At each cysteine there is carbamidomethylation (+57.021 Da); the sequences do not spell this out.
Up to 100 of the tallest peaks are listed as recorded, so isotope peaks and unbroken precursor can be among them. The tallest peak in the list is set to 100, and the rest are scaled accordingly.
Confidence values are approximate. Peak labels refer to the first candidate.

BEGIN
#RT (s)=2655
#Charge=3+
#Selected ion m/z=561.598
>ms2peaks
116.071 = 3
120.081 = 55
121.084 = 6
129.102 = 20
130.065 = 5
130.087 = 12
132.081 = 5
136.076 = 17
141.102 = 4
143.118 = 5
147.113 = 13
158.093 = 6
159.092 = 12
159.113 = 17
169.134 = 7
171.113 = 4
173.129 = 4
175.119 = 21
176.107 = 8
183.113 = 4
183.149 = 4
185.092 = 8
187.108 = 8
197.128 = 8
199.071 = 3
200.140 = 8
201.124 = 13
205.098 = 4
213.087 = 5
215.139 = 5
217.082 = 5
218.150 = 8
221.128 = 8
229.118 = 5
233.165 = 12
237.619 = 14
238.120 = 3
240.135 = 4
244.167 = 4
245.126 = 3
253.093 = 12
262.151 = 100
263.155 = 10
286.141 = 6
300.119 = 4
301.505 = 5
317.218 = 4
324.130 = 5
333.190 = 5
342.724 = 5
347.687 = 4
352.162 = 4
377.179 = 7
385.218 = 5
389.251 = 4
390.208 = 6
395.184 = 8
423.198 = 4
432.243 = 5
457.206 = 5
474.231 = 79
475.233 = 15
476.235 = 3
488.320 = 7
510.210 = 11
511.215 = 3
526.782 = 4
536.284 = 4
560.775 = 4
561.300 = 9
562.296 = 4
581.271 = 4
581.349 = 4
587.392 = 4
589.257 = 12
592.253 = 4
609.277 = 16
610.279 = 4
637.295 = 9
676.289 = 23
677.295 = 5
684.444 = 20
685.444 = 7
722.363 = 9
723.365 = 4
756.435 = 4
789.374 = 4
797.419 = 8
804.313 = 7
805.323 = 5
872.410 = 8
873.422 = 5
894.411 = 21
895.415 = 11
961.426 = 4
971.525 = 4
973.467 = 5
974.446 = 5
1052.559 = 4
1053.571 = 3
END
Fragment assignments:
175.119,y1 +R
262.151,y2 +S
377.179,y3 +D
474.231,y4 +P
237.619,y4++
589.257,y5 +D
676.289,y6 +S
789.374,y7 +L
961.426,y9 +GD
395.184,b3 +WAH
510.210,b4 +D
609.277,b5 +V
722.363,b6 +L
894.411,b8 +GD
158.093,y1-NH3
245.126,y2-NH3
457.206,y4-NH3
143.118,int. LG-CO
171.113,int. LG
173.129,int. LS-CO
183.113,int. LS-H2O
185.092,int. DP-CO
201.124,int. LS
213.087,int. DP
229.118,int. DL
253.093,int. HD
286.141,int. LGD
300.119,int. SDP
324.130,int. AHD
352.162,int. HDV
423.198,int. AHDV
159.092,immonium W
238.120,y4++ 13C
263.155,y2 13C
475.233,y4 13C
476.235,y4 13C2
511.215,b4 13C
610.279,b5 13C
677.295,y6 13C
723.365,b6 13C
895.415,b8 13C
Proposed peptide: WAHDVLGDLSDPDSR, very strong, 99%
Elemental formula: C72H107N21O26
Calculated mass: 1681.7696 Da
Bond coverage: 11 of 14
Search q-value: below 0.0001
Measured neutral mass: 1681.772 Da
Order taken from the database: W1-H3, G7-D8

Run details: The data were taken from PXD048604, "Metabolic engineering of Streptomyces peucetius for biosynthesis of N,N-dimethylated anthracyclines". The sample analysed here came from Streptomyces peucetius subsp. caesius. For digestion, trypsin was used. Fragment spectra were generated by HCD and measured on Q Exactive HF.